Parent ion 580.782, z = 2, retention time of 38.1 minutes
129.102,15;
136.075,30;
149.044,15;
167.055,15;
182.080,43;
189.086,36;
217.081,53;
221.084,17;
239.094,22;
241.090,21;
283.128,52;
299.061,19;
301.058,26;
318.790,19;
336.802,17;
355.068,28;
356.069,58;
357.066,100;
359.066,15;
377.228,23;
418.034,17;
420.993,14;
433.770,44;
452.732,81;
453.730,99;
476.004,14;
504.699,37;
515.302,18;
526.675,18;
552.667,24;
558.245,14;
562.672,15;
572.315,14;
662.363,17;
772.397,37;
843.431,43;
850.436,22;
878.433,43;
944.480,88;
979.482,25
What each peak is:
182.080: y1+ +Y
283.128: y2+ +T
772.397: y6+
843.431: y7+ +A
944.480: y8+ +T
217.081: b2+ +SE
878.433: b8+
979.482: b9+ +T
189.086: a2+
850.436: a8+
136.075: imm. Y
Best candidate: SETAGRYITY 99%
PTMs: none
Matched intensity: 36%
Bonds covered: 5 of 9
Protein: DNA-directed RNA polymerases I, II, and III subunit RPABC1 (POLR2E, P19388)
Order not fixed by the main ion series: S1-E2, G5-I8

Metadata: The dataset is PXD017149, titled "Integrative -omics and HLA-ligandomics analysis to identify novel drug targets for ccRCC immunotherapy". The sample was sourced from Homo sapiens. Conditions of this sample: material: tumor tissue; clinical group: clear cell renal cell carcinoma; extract: HLA class I peptides (W6/32 immunoprecipitation). The spectra come from peptides that were not subjected to protease digestion. Instrument: LTQ Orbitrap, HCD.